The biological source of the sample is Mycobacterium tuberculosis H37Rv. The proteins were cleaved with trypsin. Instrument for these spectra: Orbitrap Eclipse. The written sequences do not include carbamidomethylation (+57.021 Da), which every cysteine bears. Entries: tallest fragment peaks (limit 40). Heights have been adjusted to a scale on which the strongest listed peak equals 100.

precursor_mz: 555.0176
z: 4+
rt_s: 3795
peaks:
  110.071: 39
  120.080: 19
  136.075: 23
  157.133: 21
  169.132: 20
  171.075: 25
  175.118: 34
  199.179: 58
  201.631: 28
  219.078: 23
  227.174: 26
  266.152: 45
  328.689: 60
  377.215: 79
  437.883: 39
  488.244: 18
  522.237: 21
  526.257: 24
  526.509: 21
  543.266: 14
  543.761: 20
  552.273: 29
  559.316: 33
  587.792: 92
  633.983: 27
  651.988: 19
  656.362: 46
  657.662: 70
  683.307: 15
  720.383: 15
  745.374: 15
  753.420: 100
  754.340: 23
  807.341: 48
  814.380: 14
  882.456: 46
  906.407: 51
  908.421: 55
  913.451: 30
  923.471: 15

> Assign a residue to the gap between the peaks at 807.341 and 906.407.
The separation is 99.066, consistent with valine (V) at residue mass 99.068.

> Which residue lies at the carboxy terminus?
Arginine, symbol R.

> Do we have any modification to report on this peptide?
The answer is no.

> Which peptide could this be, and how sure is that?
- DMAGRFEVHAQTVEDEARR	0.99

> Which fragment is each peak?
110.071 (H immonium), 120.080 (F immonium), 175.118 (y1), 201.631 (y3²⁺), 219.078 (a2), 266.152 (y4²⁺), 437.883 (y11³⁺), 488.244 (y8²⁺), 522.237 (b9²⁺), 526.257 (y18⁴⁺), 526.509 (y18⁴⁺ iso1), 543.266 (y9-H2O²⁺), 543.761 (y9-NH3²⁺), 552.273 (y9²⁺), 587.792 (y10²⁺), 633.983 (y16³⁺), 657.662 (y17³⁺), 807.341 (b7), 906.407 (b8), 913.451 (y15-NH3²⁺)